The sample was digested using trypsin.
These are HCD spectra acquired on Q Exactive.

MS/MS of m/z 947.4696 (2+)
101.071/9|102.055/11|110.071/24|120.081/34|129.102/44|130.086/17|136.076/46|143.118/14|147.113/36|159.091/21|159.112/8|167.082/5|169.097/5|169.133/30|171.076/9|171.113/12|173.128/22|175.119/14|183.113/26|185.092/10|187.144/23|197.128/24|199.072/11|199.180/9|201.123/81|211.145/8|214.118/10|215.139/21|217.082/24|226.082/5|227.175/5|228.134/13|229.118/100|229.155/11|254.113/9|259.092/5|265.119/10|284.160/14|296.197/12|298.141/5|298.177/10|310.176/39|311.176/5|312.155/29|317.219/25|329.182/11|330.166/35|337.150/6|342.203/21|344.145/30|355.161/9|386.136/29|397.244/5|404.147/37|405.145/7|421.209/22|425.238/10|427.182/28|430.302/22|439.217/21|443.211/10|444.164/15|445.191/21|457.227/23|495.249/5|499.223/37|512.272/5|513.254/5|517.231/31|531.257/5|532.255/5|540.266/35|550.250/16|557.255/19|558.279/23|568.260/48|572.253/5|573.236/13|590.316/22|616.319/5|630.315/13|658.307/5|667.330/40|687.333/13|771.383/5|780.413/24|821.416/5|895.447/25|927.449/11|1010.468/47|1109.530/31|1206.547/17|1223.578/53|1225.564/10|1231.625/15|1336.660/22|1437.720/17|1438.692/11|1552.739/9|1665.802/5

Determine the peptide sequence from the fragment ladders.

The precursor has m/z 947.4696 and charge 2+, which gives a neutral mass of 1892.925 Da.

y series (read from the C-terminus; start 19.018, water plus a proton):
y1 147.113: +128.095 = K
y2 310.176: +163.063 = Y
y3 439.217: +129.041 = E
y4 568.260: +129.043 = E
y5 667.330: +99.070 = V
y6 780.413: +113.083 = L/I
y7 895.447: +115.034 = D
y8 1010.468: +115.021 = D
y9 1109.530: +99.062 = V
y10 1223.578: +114.048 = N
y11 1336.660: +113.082 = L/I
y12 1437.720: +101.060 = T
y13 1552.739: +115.019 = D
What is left from the last y ion to MH+: 341.19 = a gap, left open

b ladder as read from the N-terminus, with a proton (1.007) as the base:
b2 229.118: +228.111 = a gap (could be D + L/I, or E + V, or M + P, in either order)
b3 342.203: +113.085 = L/I
b4 457.227: +115.024 = D
b5 558.279: +101.052 = T

Together the steps give <228.111>LDTLNVDDLVEEYK, with each open stretch written as its mass. L is written for L/I.

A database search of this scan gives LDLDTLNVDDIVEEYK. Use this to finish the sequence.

LD weighs 228.111, for the gap of 228.111.
Peptide mass: 1892.926 Da (calculated).

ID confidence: 99%
Interpreted peaks:
- 147.11: y1
- 310.18: y2
- 439.22: y3
- 568.26: y4
- 667.33: y5
- 780.41: y6
- 895.45: y7
- 1010.47: y8
- 1109.53: y9
- 1223.58: y10
- 1336.66: y11
- 1437.72: y12
- 1552.74: y13
- 229.12: b2
- 342.20: b3
- 457.23: b4
- 558.28: b5
- 129.10: y1-H2O
- 130.09: y1-NH3
- 421.21: y3-H2O
- 550.25: y4-H2O
- 1206.55: y10-NH3
- 540.27: b5-H2O
- 1438.69: b13-NH3
- 201.12: a2
- 187.14: int. TL-CO
- 197.13: int. TL-H2O
- 199.07: int. DT-H2O
- 214.12: int. NV
- 215.14: int. TL
- 217.08: int. DT
- 228.13: int. LN
- 259.09: int. EE
- 312.16: int. LDT-H2O
- 329.18: int. TLN
- 330.17: int. LDT
- 344.15: int. DLD
- 443.21: int. VDDI
- 445.19: int. DLDT
- 102.06: E immonium
- 136.08: Y immonium